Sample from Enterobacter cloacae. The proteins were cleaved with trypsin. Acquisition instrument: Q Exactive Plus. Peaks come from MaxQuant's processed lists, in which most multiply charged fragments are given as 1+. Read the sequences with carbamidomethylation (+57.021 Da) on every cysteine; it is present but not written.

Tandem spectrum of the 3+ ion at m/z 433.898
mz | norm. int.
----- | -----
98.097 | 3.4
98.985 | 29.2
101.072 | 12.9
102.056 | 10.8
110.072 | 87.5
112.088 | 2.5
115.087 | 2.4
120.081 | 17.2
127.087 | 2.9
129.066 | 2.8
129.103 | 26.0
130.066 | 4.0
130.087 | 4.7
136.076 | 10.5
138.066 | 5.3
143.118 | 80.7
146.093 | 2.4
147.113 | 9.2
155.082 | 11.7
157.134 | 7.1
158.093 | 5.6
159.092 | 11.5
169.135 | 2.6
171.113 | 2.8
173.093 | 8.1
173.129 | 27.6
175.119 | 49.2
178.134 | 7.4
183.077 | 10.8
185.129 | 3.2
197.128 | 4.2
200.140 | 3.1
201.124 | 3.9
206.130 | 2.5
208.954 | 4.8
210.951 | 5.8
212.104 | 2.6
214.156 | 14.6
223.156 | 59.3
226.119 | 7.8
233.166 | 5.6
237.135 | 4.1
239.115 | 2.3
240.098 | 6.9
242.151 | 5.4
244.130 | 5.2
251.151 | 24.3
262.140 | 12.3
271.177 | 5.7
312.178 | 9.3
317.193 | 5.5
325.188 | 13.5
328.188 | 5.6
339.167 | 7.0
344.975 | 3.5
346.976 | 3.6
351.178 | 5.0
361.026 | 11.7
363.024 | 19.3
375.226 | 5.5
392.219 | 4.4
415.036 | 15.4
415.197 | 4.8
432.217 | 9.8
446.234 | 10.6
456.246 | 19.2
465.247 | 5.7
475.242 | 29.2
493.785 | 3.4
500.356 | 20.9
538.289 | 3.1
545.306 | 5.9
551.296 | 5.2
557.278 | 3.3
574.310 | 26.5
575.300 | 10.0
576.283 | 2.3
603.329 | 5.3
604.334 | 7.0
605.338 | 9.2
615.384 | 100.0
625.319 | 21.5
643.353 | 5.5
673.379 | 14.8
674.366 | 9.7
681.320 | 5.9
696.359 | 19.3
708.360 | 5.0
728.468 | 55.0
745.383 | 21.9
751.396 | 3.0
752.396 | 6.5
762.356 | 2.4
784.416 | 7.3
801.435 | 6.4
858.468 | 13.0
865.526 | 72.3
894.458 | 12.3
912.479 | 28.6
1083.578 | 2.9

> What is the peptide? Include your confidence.
1. EAGIQQVVYHR, probability 0.99

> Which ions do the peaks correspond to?
- Q immonium, 101.072
- a1, 102.056
- H immonium, 110.072
- R-NH3 immonium, 112.088
- Y immonium, 136.076
- y1-NH3, 158.093
- a2, 173.093
- y1, 175.119
- b2-H2O, 183.077
- b3-H2O, 240.098
- int AGI, 242.151
- y2, 312.178
- y7 2+, 465.247
- y3, 475.242
- y4-NH3, 557.278
- y4, 574.310
- y5, 673.379
- y6-NH3, 784.416
- y6, 801.435

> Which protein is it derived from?
3-dehydro-L-gulonate-6-phosphate decarboxylase (TUM16652_04130, A0ABD0BPC1), residues 127 to 137 (other genes whose proteins hold it: 1).

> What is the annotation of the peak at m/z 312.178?
m/z 312.178 is identified as y2, representing the last 2 residues (HR), charge 1+.

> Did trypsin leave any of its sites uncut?
Missed cleavages: none.

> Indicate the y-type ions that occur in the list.
y1, y2, y3, y4, y5, y6 and y7.